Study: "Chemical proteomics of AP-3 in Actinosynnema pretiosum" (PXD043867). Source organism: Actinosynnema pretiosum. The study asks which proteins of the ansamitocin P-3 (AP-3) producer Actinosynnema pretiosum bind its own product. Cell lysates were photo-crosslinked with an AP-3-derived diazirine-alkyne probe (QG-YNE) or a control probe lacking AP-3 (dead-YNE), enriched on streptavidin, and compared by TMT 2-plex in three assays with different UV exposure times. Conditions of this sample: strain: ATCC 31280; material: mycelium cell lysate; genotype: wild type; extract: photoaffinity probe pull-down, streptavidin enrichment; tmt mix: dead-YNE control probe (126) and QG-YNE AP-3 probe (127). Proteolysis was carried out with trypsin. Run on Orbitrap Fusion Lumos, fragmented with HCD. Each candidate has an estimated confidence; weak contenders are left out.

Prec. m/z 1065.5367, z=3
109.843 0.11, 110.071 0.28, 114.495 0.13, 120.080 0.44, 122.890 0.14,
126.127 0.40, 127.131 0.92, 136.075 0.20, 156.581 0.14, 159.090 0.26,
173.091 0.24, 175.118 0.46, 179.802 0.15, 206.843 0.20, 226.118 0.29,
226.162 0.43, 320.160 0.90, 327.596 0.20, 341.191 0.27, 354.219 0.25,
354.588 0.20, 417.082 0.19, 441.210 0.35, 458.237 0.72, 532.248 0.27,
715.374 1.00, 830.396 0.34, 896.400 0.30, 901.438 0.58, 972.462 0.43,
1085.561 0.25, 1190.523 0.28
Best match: TAFVPQPGPTSEQAQSVAAELLAADGVTPADR, probability 90%
Mods: none | Formula: C138H220N38O49 | Calculated mass: 3193.5891 Da | Precursor mass error: -0.3 ppm | Intensity explained: 53% | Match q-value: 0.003 | Taxon: Actinosynnema pretiosum | Measured neutral mass: 3193.588 Da
Assignments: y7 at 715.374; b3 at 320.160; y4 at 458.237; y9 at 901.438; y1 at 175.118; Imm-F at 120.080; y10 at 972.462; y4-NH3 at 441.210; y8 at 830.396; internal-PQ at 226.118; y11 at 1085.561; b2 at 173.091